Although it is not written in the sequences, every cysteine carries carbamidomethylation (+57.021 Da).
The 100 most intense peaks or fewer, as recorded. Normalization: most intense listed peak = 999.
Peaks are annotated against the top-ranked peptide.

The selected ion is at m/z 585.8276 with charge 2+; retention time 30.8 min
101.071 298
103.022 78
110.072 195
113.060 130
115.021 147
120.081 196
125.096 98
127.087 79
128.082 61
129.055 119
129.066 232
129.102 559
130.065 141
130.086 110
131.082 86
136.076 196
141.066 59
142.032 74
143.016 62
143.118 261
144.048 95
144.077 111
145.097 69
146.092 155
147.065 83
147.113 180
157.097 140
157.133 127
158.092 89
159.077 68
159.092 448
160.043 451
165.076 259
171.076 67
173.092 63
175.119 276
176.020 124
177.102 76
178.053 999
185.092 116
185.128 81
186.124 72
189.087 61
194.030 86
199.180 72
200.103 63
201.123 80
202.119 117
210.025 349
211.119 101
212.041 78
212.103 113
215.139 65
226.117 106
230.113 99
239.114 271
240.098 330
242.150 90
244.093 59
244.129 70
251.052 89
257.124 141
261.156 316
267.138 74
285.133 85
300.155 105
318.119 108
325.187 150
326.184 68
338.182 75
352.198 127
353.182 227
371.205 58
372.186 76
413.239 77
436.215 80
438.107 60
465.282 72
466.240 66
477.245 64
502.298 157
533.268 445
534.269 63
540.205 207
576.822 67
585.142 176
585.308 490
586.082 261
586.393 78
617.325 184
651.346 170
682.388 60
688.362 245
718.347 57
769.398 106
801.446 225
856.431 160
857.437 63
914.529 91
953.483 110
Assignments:
| m/z | ion |
|---|---|
| 147.11 | y1 |
| 261.16 | y2 |
| 502.30 | y4 |
| 617.33 | y5 |
| 688.36 | y6 |
| 801.45 | y7 |
| 914.53 | y8 |
| 257.12 | b2 |
| 129.10 | y1-H2O |
| 130.09 | y1-NH3 |
| 244.13 | y2-NH3 |
| 371.21 | y3-H2O |
| 372.19 | y3-NH3 |
| 239.11 | b2-H2O |
| 240.10 | b2-NH3 |
| 352.20 | b3-H2O |
| 353.18 | b3-NH3 |
| 465.28 | b4-H2O |
| 651.35 | b6-H2O |
| 101.07 | a1 |
| 576.82 | precursor-H2O++ |
| 300.16 | internal LAD |
| 413.24 | internal ILAD |
Possible sequences:
#1 QQILADLQNK - 0.99
Chemical formula: C50H87N15O17
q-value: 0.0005
Neutral mass: 1169.641 Da
Residues the ladder does not order: L7-Q8

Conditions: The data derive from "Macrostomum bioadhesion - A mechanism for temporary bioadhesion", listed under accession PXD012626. Organism(s): Macrostomum lignano. Experimental condition: strain: DV1; material: adhesive footprints. The digestion used trypsin. Spectra were acquired by HCD fragmentation; the instrument was Q Exactive.